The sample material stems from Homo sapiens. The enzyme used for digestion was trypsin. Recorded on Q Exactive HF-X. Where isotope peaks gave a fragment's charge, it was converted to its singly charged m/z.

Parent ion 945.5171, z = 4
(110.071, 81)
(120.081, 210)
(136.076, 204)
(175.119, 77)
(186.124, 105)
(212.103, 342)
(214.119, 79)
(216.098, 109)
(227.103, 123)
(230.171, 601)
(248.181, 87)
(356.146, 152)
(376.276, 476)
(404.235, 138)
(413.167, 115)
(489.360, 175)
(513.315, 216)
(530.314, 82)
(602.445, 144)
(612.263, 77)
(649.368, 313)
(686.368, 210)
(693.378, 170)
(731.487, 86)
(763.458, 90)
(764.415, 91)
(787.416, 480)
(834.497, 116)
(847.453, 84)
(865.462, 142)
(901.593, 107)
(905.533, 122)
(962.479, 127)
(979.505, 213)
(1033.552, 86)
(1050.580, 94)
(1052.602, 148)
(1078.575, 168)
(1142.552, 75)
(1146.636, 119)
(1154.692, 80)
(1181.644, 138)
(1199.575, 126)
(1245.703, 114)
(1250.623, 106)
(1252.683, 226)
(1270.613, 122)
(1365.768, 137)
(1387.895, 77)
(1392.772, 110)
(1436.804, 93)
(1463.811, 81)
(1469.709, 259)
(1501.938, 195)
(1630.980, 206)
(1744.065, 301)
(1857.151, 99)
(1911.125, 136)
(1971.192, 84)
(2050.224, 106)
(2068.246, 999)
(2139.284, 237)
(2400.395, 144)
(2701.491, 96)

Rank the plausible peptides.
YGK(+229.16)DATNVGDEGGFAPNILENK(+229.16)EGLELLK(+229.16) [99%]

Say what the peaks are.
immonium F 120.081, immonium Y 136.076, internal-NV-CO 186.124, internal-PN 212.103, internal-NV 214.119, internal-TN 216.098, whole tag 230.171, y1 376.276, y2 489.360, internal-GK(+229.16)D 530.314, y3 602.445, b4 693.378, y4 731.487, b5 764.415, b6-H2O 847.453, b6 865.462, y6 901.593, b7-NH3 962.479, b7 979.505, a8 1050.580, b8 1078.575, b10 1250.623, y8 1387.895, y9 1501.938, y10 1630.980, y11 1744.065, y12 1857.151, y13 1971.192, y14-H2O 2050.224, y14 2068.246, y15 2139.284, y18 2400.395, y21 2701.491

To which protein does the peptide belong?
Alpha-enolase (ENO1, P06733), residues 200 to 228.

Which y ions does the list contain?
y1, y2, y3, y4, y6, y8, y9, y10, y11, y12, y13, y14, y15, y18 and y21.